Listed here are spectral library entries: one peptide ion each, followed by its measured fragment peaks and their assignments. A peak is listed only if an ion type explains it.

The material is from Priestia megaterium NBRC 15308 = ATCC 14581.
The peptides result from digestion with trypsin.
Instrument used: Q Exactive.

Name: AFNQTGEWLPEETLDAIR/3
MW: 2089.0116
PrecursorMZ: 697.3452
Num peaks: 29
158.092 4 y1-NH3
159.091 29 immonium W
175.119 30 y1
187.071 4 int(GE)
191.118 12 a2
199.108 36 int(PE-CO)
219.113 4 b2
227.102 34 int(PE)
243.109 7 int(NQ)
271.175 7 y2-NH3
288.203 4 y2
356.145 16 int(PEE)
359.240 63 y3
373.150 7 int(GEW)
474.201 4 int(TGEW)
474.266 24 y4
587.353 18 y5
685.302 4 int(PEETLD)
688.399 37 y6
731.302 5 b7-NH3
748.329 4 b7
799.432 18 y7-H2O
817.441 52 y7
917.380 7 b8-NH3
928.472 11 y8-H2O
934.407 4 b8
946.484 32 y8
1025.523 16 y9-H2O
1043.536 100 y9
Confidence: firm

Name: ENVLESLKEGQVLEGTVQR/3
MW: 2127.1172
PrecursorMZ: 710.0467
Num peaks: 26
175.119 34 y1
185.165 9 int(VL-CO)
213.159 8 int(VL)
215.139 7 int(LE-CO)
226.082 48 b2-H2O
243.134 22 int(LE)
244.093 49 b2
286.150 7 y2-NH3
303.177 8 y2
312.156 14 int(LES-H2O)
325.150 39 b3-H2O
330.165 7 int(LES)
343.161 22 b3
402.244 10 y3
438.231 11 b4-H2O
458.262 7 int(ESLK)
560.315 100 y5
671.344 10 y6-H2O
672.361 8 y12++
689.356 76 y6
802.441 72 y7
901.512 31 y8
1086.592 44 y10
1198.616 7 y11-NH3
1215.632 45 y11
1343.729 9 y12
Confidence: firm

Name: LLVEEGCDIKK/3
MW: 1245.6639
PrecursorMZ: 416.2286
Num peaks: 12
102.055 19 immonium E
129.102 90 y1-H2O
130.086 27 y1-NH3
147.113 33 y1
199.180 100 a2
227.175 30 b2
275.207 15 y2
388.290 14 y3
663.351 11 y6
774.378 15 y7-H2O
792.391 15 y7
903.421 9 y8-H2O
Confidence: firm